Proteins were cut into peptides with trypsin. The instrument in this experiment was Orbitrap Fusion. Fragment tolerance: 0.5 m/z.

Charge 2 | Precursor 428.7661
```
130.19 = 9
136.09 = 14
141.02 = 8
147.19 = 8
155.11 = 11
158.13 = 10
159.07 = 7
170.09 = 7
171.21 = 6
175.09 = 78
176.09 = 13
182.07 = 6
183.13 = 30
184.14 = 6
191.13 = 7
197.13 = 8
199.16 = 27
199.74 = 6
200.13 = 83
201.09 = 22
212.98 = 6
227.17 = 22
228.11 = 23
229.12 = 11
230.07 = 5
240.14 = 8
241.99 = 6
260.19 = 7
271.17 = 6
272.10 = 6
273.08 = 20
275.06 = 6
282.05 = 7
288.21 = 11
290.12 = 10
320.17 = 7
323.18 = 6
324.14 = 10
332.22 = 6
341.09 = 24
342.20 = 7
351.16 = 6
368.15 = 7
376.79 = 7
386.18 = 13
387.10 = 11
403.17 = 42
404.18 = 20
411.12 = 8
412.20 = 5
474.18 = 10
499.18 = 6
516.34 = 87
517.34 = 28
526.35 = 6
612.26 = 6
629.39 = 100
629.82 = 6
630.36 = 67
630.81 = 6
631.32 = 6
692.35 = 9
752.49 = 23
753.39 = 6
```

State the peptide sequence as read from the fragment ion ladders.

Precursor m/z 428.7661, charge 2+, neutral mass 855.518 Da.

y series (read from the C-terminus; start 19.018, water plus a proton):
y1 175.09: +156.07 = R
y2 290.12: +115.03 = D
y3 403.17: +113.05 = L/I
y4 516.34: +113.17 = L/I
y5 629.39: +113.05 = L/I
Subtracting the last y ion from MH+: 227.13 = possibly A + R, or K/Q + V, or L/I + N (order not shown)

The b series is read from the N-terminus and starts from a proton (1.007):
b2 228.11: +227.10 = possibly A + R, or K/Q + V, or L/I + N (order not shown)
b3 341.09: +112.98 = L/I

What the steps support is <227.10>LLLDR; they leave the rest open. L = Leu or Ile.

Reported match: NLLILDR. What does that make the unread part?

NL weighs 227.127, for the gap of 227.10.
The whole peptide comes to 855.518 Da, against 855.518 measured.

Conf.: secure, 99%
Assigned peaks: y1-17 at 158.13, y1 at 175.09, a2 at 200.13, b2 at 228.11, y2-18 at 272.10, y2-17 at 273.08, y2 at 290.12, b3-18 at 323.18, b3-17 at 324.14, b3 at 341.09, y3-17 at 386.18, y3 at 403.17, y4-17 at 499.18, y4 at 516.34, y4+i at 517.34, y5-17 at 612.26, y5 at 629.39